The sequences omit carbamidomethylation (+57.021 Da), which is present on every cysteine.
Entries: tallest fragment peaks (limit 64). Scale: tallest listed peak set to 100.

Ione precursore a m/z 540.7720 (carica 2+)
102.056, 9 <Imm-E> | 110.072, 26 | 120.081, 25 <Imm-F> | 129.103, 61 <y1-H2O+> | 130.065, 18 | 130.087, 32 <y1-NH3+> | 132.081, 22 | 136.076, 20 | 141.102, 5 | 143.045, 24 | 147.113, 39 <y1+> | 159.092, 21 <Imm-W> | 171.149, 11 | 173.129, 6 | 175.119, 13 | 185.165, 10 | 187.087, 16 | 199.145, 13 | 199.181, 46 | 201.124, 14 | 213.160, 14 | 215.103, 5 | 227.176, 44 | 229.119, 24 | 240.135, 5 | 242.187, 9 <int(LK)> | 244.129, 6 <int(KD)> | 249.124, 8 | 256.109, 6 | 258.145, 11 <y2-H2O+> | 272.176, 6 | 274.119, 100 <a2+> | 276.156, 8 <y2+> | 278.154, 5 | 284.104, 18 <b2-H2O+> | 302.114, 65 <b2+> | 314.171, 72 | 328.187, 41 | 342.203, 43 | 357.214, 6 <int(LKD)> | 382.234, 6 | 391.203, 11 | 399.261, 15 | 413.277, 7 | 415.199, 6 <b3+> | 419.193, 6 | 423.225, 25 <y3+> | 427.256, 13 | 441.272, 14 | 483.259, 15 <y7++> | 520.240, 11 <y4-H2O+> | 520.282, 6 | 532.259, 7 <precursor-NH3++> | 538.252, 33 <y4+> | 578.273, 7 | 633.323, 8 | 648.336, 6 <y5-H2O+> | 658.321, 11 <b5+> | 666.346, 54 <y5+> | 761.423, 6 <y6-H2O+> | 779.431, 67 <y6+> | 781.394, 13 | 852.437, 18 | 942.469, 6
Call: DWLKDFEK (secure)
Molecular formula: C51H73N11O15
Calculated mass: 1079.5288 Da
Precursor mass error: +0.6 ppm
Intensity explained: 50%
Cleavages seen: 7 of 7
Species: Homo sapiens
Measured neutral mass: 1079.529 Da
Residues the ladder does not order: none

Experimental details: This one is from Homo sapiens. The protease here was trypsin. Fragmented by HCD.